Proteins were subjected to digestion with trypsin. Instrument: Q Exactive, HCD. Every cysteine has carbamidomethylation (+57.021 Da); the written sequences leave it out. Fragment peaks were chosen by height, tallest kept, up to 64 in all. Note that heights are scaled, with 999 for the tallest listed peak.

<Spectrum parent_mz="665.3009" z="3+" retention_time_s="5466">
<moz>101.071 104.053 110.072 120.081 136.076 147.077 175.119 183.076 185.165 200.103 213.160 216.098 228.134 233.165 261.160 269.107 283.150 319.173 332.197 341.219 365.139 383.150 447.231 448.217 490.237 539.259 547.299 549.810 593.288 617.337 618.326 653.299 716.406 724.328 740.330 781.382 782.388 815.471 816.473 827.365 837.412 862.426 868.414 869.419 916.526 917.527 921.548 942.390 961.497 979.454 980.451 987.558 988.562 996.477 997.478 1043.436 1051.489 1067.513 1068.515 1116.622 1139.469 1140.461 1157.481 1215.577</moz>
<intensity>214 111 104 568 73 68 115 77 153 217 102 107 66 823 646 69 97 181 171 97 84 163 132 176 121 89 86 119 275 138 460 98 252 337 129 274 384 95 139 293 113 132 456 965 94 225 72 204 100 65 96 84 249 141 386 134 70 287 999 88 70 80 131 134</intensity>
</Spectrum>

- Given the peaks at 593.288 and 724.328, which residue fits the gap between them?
  The interval measures 131.040 and matches methionine (M), residue mass 131.040.

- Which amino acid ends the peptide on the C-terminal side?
  R (arginine).

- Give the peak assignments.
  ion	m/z
y1	175.119
y4	539.259
y5	653.299
y6	740.330
y7	827.365
y8	942.390
y9	1043.436
y10	1157.481
b2	269.107
b3	383.150
b5	593.288
b6	724.328
b7	837.412
y10-H2O	1139.469
y10-NH3	1140.461
b3-H2O	365.139
M immonium	104.053
H immonium	110.072
Y immonium	136.076

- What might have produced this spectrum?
  HMNPLMINTDSSNYNSR
Match confidence: very high
Also possible: none

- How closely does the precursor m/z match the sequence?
  Since the calculated m/z is 665.3000, the error works out to +1.3 ppm.